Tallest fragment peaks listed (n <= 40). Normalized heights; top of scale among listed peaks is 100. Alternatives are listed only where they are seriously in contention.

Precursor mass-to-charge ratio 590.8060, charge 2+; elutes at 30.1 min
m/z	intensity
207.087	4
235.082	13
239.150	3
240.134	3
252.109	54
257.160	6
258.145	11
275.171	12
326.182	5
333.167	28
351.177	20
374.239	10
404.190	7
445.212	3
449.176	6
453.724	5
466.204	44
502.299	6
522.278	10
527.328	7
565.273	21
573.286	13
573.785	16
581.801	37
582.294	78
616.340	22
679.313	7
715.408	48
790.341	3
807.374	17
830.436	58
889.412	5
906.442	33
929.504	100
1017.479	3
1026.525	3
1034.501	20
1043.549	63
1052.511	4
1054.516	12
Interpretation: HNVDVNQVQK
How sure: 99%
Mods: none
Chemical formula: C49H81N17O17
Theoretical neutral mass: 1179.5996 Da
Error: -1.9 ppm
Matched intensity: 92%
Backbone bonds with an ion: 9 of 9
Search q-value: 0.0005
Order taken from the database: none
Assignments:
235.082  b2-NH3
252.109  b2
257.160  y2-H2O
258.145  y2-NH3
275.171  y2
333.167  b3-H2O
351.177  b3
374.239  y3
404.190  b7^2+
445.212  b8-NH3^2+
449.176  b4-NH3
453.724  b8^2+
466.204  b4
502.299  y4
522.278  y9^2+
565.273  b5
581.801  p-H2O^2+
582.294  p-NH3^2+
616.340  y5
679.313  b6
715.408  y6
790.341  b7-NH3
807.374  b7
830.436  y7
889.412  b8-NH3
906.442  b8
929.504  y8
1017.479  b9-NH3
1026.525  y9-NH3
1034.501  b9
1043.549  y9

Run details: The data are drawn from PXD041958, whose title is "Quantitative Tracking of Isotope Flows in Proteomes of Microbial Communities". Sample details: organism: acid mine drainage microbial community; material: biofilm; time: time point 0; setting: laboratory bioreactor, 40 °C, aerobic. The digest was prepared with trypsin. Data were collected with CID fragmentation on LTQ Orbitrap Velos.